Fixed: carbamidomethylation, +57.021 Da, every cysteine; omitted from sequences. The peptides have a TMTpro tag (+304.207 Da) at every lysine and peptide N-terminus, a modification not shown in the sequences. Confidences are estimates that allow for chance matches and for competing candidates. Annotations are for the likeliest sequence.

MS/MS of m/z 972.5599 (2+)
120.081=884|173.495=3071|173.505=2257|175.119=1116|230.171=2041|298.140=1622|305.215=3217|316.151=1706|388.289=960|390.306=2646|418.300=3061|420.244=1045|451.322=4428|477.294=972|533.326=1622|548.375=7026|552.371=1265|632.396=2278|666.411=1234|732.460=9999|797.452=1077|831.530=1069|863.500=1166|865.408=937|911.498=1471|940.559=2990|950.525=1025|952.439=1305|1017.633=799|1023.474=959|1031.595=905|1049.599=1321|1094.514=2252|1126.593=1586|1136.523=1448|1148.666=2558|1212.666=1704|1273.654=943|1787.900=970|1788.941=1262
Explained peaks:
120.081	F immonium
305.215	tag ion
390.306	a1
418.300	b1
451.322	y1
548.375	y2
732.460	y4
831.530	y5
863.500	b5-CH4SO
940.559	precursor-CH4SO^2
950.525	b6-CH4SO
1017.633	y7
1049.599	b7-CH4SO
1148.666	b8-CH4SO
1212.666	b8
Possible identities:
- IM(+15.99)NTFSVVPSPK - firm, 99%
Mods: oxidation on M2; Molecular formula: C76[13C]14H148N16[15N]4O24S; Error: +0.3 ppm; Matched intensity: 55%; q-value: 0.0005; Residues the ladder does not order: M2-F5, S6-V7, P9-S10

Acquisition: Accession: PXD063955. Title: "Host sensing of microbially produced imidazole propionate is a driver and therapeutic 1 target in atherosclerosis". Species sampled: Mus musculus. Cleavage enzyme: trypsin. Instrument = Orbitrap Fusion; fragmentation = HCD.